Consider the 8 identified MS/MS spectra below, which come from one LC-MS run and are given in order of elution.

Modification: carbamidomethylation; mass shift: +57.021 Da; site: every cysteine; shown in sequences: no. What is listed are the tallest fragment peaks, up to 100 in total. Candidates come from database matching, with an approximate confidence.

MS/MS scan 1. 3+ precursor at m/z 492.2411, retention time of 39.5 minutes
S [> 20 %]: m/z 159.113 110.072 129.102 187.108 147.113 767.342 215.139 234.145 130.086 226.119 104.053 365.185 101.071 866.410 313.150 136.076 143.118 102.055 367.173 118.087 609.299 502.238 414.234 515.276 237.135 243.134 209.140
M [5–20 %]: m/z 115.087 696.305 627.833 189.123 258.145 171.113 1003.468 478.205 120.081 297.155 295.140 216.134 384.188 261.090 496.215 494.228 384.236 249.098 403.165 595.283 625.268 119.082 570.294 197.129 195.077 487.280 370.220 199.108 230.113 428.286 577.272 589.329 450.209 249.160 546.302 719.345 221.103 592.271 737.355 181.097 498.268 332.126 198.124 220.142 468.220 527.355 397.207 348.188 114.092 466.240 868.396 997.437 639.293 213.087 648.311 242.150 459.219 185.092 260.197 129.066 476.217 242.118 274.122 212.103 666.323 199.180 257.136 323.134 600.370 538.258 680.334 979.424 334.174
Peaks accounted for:
| m/z | ion |
|---|---|
| 147.113 | y1 |
| 234.145 | y2 |
| 365.185 | y3 |
| 494.228 | y4 |
| 625.268 | y5 |
| 696.305 | y6 |
| 767.342 | y7 |
| 866.410 | y8 |
| 1003.468 | y9 |
| 502.238 | y9^2+ |
| 243.134 | b2 |
| 609.299 | b5 |
| 129.102 | y1-H2O |
| 130.086 | y1-NH3 |
| 216.134 | y2-H2O |
| 476.217 | y4-H2O |
| 592.271 | b5-NH3 |
| 215.139 | a2 |
| 242.150 | int VAA |
| 274.122 | int AAM |
| 332.126 | int AME |
| 367.173 | int TQH |
| 403.165 | int AAME |
| 466.240 | int TQHV |
| 496.215 | int ETQH |
| 101.071 | Imm-Q |
| 102.055 | Imm-E |
| 104.053 | Imm-M |
| 110.072 | Imm-H |
Likeliest peptide: IETQHVAAMEMSK, probability 99%

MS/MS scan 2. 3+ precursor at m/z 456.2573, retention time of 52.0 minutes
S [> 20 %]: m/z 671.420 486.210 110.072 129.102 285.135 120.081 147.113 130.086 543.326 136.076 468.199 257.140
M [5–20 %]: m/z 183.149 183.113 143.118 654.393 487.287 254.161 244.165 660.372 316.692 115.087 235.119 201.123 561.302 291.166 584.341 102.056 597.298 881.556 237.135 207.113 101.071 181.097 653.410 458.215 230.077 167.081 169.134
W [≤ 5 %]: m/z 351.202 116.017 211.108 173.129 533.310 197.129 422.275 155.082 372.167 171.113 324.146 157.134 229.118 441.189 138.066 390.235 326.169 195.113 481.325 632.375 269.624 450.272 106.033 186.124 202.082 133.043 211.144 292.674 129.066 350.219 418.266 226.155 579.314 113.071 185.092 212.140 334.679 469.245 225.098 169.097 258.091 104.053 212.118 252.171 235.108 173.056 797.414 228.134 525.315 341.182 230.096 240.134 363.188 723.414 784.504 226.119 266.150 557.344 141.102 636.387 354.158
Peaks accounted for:
| m/z | ion |
|---|---|
| 147.113 | y1 |
| 418.266 | y4 |
| 671.420 | y6 |
| 784.504 | y7 |
| 881.556 | y8 |
| 285.135 | b2 |
| 372.167 | b3 |
| 486.210 | b4 |
| 129.102 | y1-H2O |
| 130.086 | y1-NH3 |
| 201.123 | y4-NH3^2+ |
| 557.344 | y5-NH3 |
| 653.410 | y6-H2O |
| 654.393 | y6-NH3 |
| 533.310 | y10-NH3^2+ |
| 354.158 | b3-H2O |
| 468.199 | b4-H2O |
| 257.140 | a2 |
| 458.215 | a4 |
| 143.118 | int LG-CO |
| 171.113 | int LG |
| 183.149 | int PI-CO |
| 202.082 | int SN |
| 207.113 | int FS-CO |
| 211.144 | int PI |
| 235.108 | int FS |
| 254.161 | int PR |
| 525.315 | int PRLGT |
| 110.072 | Imm-H |
| 120.081 | Imm-F |
Likeliest peptide: HFSNPIPRLGTK, probability 99%

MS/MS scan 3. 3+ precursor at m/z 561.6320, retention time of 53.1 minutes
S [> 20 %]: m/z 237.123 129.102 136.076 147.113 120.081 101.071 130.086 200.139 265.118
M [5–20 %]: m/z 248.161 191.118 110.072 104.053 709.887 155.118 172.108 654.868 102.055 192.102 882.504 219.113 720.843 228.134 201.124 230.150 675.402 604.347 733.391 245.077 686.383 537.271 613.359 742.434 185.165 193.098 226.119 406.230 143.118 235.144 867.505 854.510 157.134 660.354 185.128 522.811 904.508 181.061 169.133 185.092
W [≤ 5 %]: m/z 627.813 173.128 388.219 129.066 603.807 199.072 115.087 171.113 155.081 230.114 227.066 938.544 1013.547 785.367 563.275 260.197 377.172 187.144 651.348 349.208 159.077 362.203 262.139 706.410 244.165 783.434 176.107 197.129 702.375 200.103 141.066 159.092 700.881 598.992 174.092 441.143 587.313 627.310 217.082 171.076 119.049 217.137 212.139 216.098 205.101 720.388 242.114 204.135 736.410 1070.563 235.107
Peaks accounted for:
| m/z | ion |
|---|---|
| 147.113 | y1 |
| 248.161 | y2 |
| 349.208 | y3 |
| 406.230 | y4 |
| 537.271 | y5 |
| 733.391 | y7 |
| 603.807 | y11^2+ |
| 660.354 | y12^2+ |
| 709.887 | y13^2+ |
| 265.118 | b2 |
| 129.102 | y1-H2O |
| 130.086 | y1-NH3 |
| 230.150 | y2-H2O |
| 388.219 | y4-H2O |
| 651.348 | y12-H2O^2+ |
| 700.881 | y13-H2O^2+ |
| 237.123 | a2 |
| 102.055 | Imm-E |
| 104.053 | Imm-M |
| 136.076 | Imm-Y |
Likeliest peptide: TYVISRTEPVMGTTK, probability 99%

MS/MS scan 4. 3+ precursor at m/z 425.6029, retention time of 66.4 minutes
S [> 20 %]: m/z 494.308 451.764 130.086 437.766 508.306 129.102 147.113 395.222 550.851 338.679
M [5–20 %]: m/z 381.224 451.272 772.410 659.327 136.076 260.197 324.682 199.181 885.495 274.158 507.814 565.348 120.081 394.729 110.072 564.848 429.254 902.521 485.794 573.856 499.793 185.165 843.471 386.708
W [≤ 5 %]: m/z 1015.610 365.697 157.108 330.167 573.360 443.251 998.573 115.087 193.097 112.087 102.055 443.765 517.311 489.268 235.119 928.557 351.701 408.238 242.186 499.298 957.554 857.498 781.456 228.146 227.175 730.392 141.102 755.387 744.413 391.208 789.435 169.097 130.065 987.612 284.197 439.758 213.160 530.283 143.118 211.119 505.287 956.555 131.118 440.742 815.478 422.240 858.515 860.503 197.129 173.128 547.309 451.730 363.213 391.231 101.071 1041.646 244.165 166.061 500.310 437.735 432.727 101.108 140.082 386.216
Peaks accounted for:
| m/z | ion |
|---|---|
| 147.113 | y1 |
| 260.197 | y2 |
| 228.146 | b2 |
| 391.208 | b3 |
| 547.309 | b4 |
| 274.158 | b4^2+ |
| 338.679 | b5^2+ |
| 789.435 | b6 |
| 395.222 | b6^2+ |
| 902.521 | b7 |
| 451.764 | b7^2+ |
| 1015.610 | b8 |
| 508.306 | b8^2+ |
| 564.848 | b9^2+ |
| 129.102 | y1-H2O |
| 130.086 | y1-NH3 |
| 242.186 | y2-H2O |
| 550.851 | y9-H2O^2+ |
| 211.119 | b2-NH3 |
| 530.283 | b4-NH3 |
| 659.327 | b5-NH3 |
| 330.167 | b5-NH3^2+ |
| 772.410 | b6-NH3 |
| 386.216 | b6-H2O^2+ |
| 386.708 | b6-NH3^2+ |
| 885.495 | b7-NH3 |
| 443.251 | b7-NH3^2+ |
| 998.573 | b8-NH3 |
| 499.298 | b8-H2O^2+ |
| 499.793 | b8-NH3^2+ |
| 363.213 | a3 |
| 987.612 | a8 |
| 199.181 | int LL-CO |
| 227.175 | int LL |
| 101.108 | Imm-K |
| 102.055 | Imm-E |
| 112.087 | Imm-R-NH3 |
| 136.076 | Imm-Y |
| 565.348 | b9^2+ iso1 |
Likeliest peptide: RAYRELLLLK, probability 99%

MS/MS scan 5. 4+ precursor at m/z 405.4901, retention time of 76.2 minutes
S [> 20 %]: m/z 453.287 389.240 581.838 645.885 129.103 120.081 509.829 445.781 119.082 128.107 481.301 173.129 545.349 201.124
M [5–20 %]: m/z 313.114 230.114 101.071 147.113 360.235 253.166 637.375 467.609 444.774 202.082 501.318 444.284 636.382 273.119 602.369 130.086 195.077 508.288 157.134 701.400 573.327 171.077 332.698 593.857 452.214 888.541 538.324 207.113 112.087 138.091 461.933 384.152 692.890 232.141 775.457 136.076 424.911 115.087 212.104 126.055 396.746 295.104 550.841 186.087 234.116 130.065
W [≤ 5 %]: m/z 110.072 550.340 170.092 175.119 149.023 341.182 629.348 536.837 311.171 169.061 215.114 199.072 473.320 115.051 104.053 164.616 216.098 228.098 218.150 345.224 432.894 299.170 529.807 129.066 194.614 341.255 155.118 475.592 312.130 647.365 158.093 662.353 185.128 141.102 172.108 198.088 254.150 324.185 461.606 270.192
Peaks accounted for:
| m/z | ion |
|---|---|
| 147.113 | y1 |
| 360.235 | y3 |
| 473.320 | y4 |
| 636.382 | y5 |
| 396.746 | y6^2+ |
| 453.287 | y7^2+ |
| 509.829 | y8^2+ |
| 545.349 | y9^2+ |
| 602.369 | y10^2+ |
| 645.885 | y11^2+ |
| 201.124 | b2 |
| 129.103 | y1-H2O |
| 130.086 | y1-NH3 |
| 172.108 | y3-NH3^2+ |
| 775.457 | y6-NH3 |
| 888.541 | y7-NH3 |
| 444.774 | y7-NH3^2+ |
| 501.318 | y8-NH3^2+ |
| 536.837 | y9-NH3^2+ |
| 593.857 | y10-NH3^2+ |
| 637.375 | y11-NH3^2+ |
| 701.400 | y12-NH3^2+ |
| 311.171 | b3-H2O |
| 173.129 | a2 |
| 273.119 | int SNA |
| 299.170 | int NAI |
| 101.071 | Imm-Q |
| 112.087 | Imm-R-NH3 |
| 136.076 | Imm-Y |
Likeliest peptide: VTQSNAILRYLGRK, probability 99%

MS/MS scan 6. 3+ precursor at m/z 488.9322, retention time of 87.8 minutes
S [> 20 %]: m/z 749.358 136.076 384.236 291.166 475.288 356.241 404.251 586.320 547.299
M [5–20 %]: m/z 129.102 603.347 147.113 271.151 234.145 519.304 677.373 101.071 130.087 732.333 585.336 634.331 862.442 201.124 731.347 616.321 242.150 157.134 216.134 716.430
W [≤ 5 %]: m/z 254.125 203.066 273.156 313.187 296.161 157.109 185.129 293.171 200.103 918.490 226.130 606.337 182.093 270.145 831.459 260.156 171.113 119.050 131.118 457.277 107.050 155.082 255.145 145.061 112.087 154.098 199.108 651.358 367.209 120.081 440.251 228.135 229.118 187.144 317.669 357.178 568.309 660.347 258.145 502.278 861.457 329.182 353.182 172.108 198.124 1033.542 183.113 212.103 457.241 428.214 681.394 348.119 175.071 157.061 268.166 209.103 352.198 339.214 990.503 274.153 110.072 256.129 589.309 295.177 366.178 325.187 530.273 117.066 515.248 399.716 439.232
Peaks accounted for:
| m/z | ion |
|---|---|
| 147.113 | y1 |
| 234.145 | y2 |
| 291.166 | y3 |
| 404.251 | y4 |
| 475.288 | y5 |
| 603.347 | y6 |
| 716.430 | y7 |
| 831.459 | y8 |
| 918.490 | y9 |
| 271.151 | b2 |
| 384.236 | b3 |
| 547.299 | b4 |
| 274.153 | b4^2+ |
| 634.331 | b5 |
| 317.669 | b5^2+ |
| 749.358 | b6 |
| 862.442 | b7 |
| 990.503 | b8 |
| 616.321 | b11^2+ |
| 129.102 | y1-H2O |
| 130.087 | y1-NH3 |
| 216.134 | y2-H2O |
| 273.156 | y3-H2O |
| 457.277 | y5-H2O |
| 585.336 | y6-H2O |
| 586.320 | y6-NH3 |
| 293.171 | y6-H2O^2+ |
| 589.309 | y11-NH3^2+ |
| 254.125 | b2-NH3 |
| 367.209 | b3-NH3 |
| 530.273 | b4-NH3 |
| 731.347 | b6-H2O |
| 732.333 | b6-NH3 |
| 366.178 | b6-H2O^2+ |
| 356.241 | a3 |
| 519.304 | a4 |
| 606.337 | a5 |
| 117.066 | int GS-CO |
| 145.061 | int GS |
| 157.134 | int AL-CO |
| 171.113 | int LG |
| 172.108 | int QA-CO |
| 175.071 | int SD-CO |
| 185.129 | int AL |
| 200.103 | int QA |
| 201.124 | int DL-CO |
| 203.066 | int SD |
| 228.135 | int NL |
| 229.118 | int DL |
| 242.150 | int LQ |
| 258.145 | int LGS |
| 313.187 | int LQA |
| 329.182 | int ALGS |
| 357.178 | int DLQ |
| 428.214 | int DLQA |
| 101.071 | Imm-Q |
| 112.087 | Imm-R-NH3 |
| 136.076 | Imm-Y |
Likeliest peptide: RNLYSDLQALGSK, probability 99%

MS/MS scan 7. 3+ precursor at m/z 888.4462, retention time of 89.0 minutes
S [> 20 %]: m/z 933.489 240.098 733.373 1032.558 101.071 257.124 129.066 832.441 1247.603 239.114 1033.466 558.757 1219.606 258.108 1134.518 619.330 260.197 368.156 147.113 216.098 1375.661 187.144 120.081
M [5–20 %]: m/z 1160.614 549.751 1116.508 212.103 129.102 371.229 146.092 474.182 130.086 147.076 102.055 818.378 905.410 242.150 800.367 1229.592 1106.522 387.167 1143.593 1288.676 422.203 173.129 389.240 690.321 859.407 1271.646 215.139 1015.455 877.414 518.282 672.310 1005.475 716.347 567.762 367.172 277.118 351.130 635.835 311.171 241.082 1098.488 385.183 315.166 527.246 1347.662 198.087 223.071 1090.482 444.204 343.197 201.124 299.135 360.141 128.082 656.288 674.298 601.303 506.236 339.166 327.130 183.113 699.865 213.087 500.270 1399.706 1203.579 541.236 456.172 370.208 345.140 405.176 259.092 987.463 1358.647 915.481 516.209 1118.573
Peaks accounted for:
| m/z | ion |
|---|---|
| 147.113 | y1 |
| 260.197 | y2 |
| 389.240 | y3 |
| 518.282 | y4 |
| 619.330 | y5 |
| 733.373 | y6 |
| 832.441 | y7 |
| 933.489 | y8 |
| 1032.558 | y9 |
| 1160.614 | y10 |
| 1288.676 | y11 |
| 258.108 | b2 |
| 405.176 | b3 |
| 690.321 | b5 |
| 818.378 | b6 |
| 905.410 | b7 |
| 1033.466 | b8 |
| 1134.518 | b9 |
| 567.762 | b9^2+ |
| 1247.603 | b10 |
| 1375.661 | b11 |
| 129.102 | y1-H2O |
| 130.086 | y1-NH3 |
| 371.229 | y3-H2O |
| 500.270 | y4-H2O |
| 716.347 | y6-NH3 |
| 915.481 | y8-H2O |
| 1143.593 | y10-NH3 |
| 1271.646 | y11-NH3 |
| 635.835 | y11-H2O^2+ |
| 1399.706 | y12-NH3 |
| 699.865 | y12-H2O^2+ |
| 240.098 | b2-H2O |
| 241.082 | b2-NH3 |
| 387.167 | b3-H2O |
| 516.209 | b4-H2O |
| 672.310 | b5-H2O |
| 800.367 | b6-H2O |
| 444.204 | b7-H2O^2+ |
| 1015.455 | b8-H2O |
| 1116.508 | b9-H2O |
| 558.757 | b9-H2O^2+ |
| 1229.592 | b10-H2O |
| 102.055 | a1 |
| 877.414 | a7 |
| 1005.475 | a8 |
| 1106.522 | a9 |
| 1219.606 | a10 |
| 1347.662 | a11 |
| 173.129 | int VT-CO |
| 183.113 | int VT-H2O |
| 187.144 | int TL-CO |
| 198.087 | int QS-H2O |
| 201.124 | int VT |
| 215.139 | int TL |
| 216.098 | int QS |
| 242.150 | int LQ |
| 257.124 | int QQ |
| 259.092 | int EE |
| 277.118 | int FE |
| 315.166 | int TVN |
| 327.130 | int NTE-H2O |
| 343.197 | int QTL |
| 345.140 | int NTE |
| 360.141 | int TEE |
| 370.208 | int LQQ |
| 385.183 | int QQQ |
| 474.182 | int NTEE |
| 101.071 | Imm-Q |
| 120.081 | Imm-F |
Likeliest peptide: EQFERQSQTLQQQVTVNTEELK, probability 99%

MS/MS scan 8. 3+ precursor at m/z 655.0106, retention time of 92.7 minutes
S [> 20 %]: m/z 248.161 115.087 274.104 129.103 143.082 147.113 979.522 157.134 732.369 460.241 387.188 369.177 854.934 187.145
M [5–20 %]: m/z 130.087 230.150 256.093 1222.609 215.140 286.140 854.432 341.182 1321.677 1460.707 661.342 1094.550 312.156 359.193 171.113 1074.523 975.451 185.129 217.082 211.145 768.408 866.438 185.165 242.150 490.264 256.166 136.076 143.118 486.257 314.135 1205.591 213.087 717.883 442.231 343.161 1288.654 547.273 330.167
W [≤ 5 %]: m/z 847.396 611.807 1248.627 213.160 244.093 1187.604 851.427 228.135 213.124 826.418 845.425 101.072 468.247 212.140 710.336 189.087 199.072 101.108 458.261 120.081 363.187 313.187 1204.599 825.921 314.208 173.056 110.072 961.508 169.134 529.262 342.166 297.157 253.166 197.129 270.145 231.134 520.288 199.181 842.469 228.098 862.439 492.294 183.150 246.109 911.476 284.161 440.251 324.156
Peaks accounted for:
| m/z | ion |
|---|---|
| 147.113 | y1 |
| 248.161 | y2 |
| 363.187 | y3 |
| 460.241 | y4 |
| 547.273 | y5 |
| 710.336 | y6 |
| 866.438 | y7 |
| 979.522 | y8 |
| 490.264 | y8^2+ |
| 1094.550 | y9 |
| 1222.609 | y10 |
| 611.807 | y10^2+ |
| 1321.677 | y11 |
| 661.342 | y11^2+ |
| 717.883 | y12^2+ |
| 768.408 | y13^2+ |
| 825.921 | y14^2+ |
| 854.432 | y15^2+ |
| 143.082 | b2 |
| 256.166 | b3 |
| 313.187 | b4 |
| 529.262 | b6 |
| 129.103 | y1-H2O |
| 130.087 | y1-NH3 |
| 230.150 | y2-H2O |
| 231.134 | y2-NH3 |
| 442.231 | y4-H2O |
| 961.508 | y8-H2O |
| 1204.599 | y10-H2O |
| 1205.591 | y10-NH3 |
| 845.425 | y15-H2O^2+ |
| 115.087 | a2 |
| 143.118 | int IG-CO |
| 157.134 | int AI-CO |
| 171.113 | int IG |
| 173.056 | int GD |
| 185.129 | int AI |
| 185.165 | int LV-CO |
| 187.145 | int TL-CO |
| 189.087 | int DT-CO |
| 197.129 | int TL-H2O |
| 199.072 | int DT-H2O |
| 213.087 | int PD |
| 213.160 | int LV |
| 215.140 | int TL |
| 217.082 | int DT |
| 228.135 | int VQ |
| 242.150 | int AIG |
| 244.093 | int QD |
| 256.093 | int GDT-H2O |
| 274.104 | int GDT |
| 286.140 | int IGD |
| 312.156 | int DTL-H2O |
| 314.135 | int PDT |
| 314.208 | int TLV |
| 330.167 | int DTL |
| 343.161 | int VQD |
| 387.188 | int IGDT |
| 520.288 | int IRYS |
| 101.072 | Imm-Q |
| 101.108 | Imm-K |
| 136.076 | Imm-Y |
| 826.418 | y14^2+ iso1 |
| 854.934 | y15^2+ iso1 |
Likeliest peptide: AAIGDTLVQDIRYSPDTK, probability 99%

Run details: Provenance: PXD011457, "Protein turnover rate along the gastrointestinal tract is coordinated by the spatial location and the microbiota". The sample material stems from Mus musculus. The study measures protein turnover and expression of intestinal epithelial cell proteins in mice by in vivo stable isotope labelling over time. Five intestinal segments are compared, and germ-free mice are compared with conventionally raised mice. The sample: fraction: SAX fraction pH 11. Digested with trypsin. Fragmentation: HCD.